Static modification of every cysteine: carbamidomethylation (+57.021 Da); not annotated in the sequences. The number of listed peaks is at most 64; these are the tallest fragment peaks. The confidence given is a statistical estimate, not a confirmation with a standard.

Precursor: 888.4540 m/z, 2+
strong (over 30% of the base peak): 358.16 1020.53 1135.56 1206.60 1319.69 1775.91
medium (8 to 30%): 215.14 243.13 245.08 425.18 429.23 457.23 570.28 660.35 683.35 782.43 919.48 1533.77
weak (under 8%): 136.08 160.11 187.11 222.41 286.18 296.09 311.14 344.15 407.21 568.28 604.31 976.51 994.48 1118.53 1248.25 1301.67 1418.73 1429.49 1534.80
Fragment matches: 407.21 y_3 +MTR, 570.28 y_4 +Y, 683.35 y_5 +L, 782.43 y_6 +V, 919.48 y_7 +H, 1020.53 y_8 +T, 1135.56 y_9 +D, 568.28 y_9(2+), 1206.60 y_10 +A, 1319.69 y_11 +L, 660.35 y_11(2+), 1418.73 y_12 +V, 1533.77 y_13 +D, 243.13 b_2 +LE, 358.16 b_3 +D, 457.23 b_4 +V, 994.48 b_9, 1118.53 y_9-NH3, 1301.67 y_11-H2O, 215.14 a_2, 429.23 a_4, 1775.91 precursor, 245.08 ED internal, 344.15 EDV internal, 425.18 ADTH internal, 136.08 imm. Y
Leading candidate: LEDVLADTHVLYMTR, 0.99
Mods: none; Formula: C78H126N20O25S; Error: +0.6 ppm; Intensity explained: 94%; Cleavages seen: 11 of 14; Precursor neutral mass: 1774.893 Da; Order taken from the database: L1-E2, M13-R15

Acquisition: Organisms in this study: Spodoptera frugiperda and Trichoplusia ni. Sample conditions: strain: High Five; material: cells; extract: tryptic peptides, high pH reversed-phase prefractionated; method: MaxQuant Andromeda peak list, HCD FTMS. The digest was prepared with trypsin. Charge deconvolution was applied to those fragments whose charge was readable.